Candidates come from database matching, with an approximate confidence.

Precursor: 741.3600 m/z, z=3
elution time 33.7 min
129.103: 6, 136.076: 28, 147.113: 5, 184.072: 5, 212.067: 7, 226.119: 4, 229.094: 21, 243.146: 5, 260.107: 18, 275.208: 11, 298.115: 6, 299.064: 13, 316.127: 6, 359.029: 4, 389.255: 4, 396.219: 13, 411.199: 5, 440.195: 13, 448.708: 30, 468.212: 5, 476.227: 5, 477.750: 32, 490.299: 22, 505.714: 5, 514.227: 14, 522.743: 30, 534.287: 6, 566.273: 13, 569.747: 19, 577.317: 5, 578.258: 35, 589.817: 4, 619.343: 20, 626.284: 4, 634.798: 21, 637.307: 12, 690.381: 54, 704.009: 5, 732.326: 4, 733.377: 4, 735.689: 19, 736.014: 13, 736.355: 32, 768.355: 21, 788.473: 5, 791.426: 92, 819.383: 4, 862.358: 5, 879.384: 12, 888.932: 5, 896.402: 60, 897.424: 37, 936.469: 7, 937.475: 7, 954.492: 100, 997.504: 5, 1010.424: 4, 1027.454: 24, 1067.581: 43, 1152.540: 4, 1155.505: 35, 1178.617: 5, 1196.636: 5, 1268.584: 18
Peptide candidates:
1. NNSIHAMQMQLYTAETNKK (secure, 99%)
Modifications: none
Elemental formula: C93H152N28O31S2
Cleavages seen: 16 of 18
Protein: Zinc finger protein 114 (ZNF114, Q8NC26)
Residues: 259-277
Order not shown by the fragments: I4-H5
Annotated peaks:
147.113 y1
275.208 y2
389.255 y3
490.299 y4
619.343 y5
690.381 y6
791.426 y7
396.219 y7++
954.492 y8
477.750 y8++
1067.581 y9
534.287 y9++
997.504 y17++
229.094 b2
316.127 b3
566.273 b5
637.307 b6
768.355 b7
896.402 b8
448.708 b8++
1027.454 b9
514.227 b9++
1155.505 b10
578.258 b10++
1268.584 b11
634.798 b11++
129.103 y1-H2O
936.469 y8-H2O
937.475 y8-NH3
1178.617 y10-NH3
589.817 y10-NH3++
888.932 y15-NH3++
212.067 b2-NH3
298.115 b3-H2O
411.199 b4-H2O
879.384 b8-NH3
440.195 b8-NH3++
1010.424 b9-NH3
505.714 b9-NH3++
569.747 b10-NH3++
626.284 b11-NH3++
735.689 precursor-NH3+++
243.146 NK internal
260.107 MQ internal
136.076 imm(Y)

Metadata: This one is from Homo sapiens. The sample was digested using trypsin. Precursors were fragmented using HCD.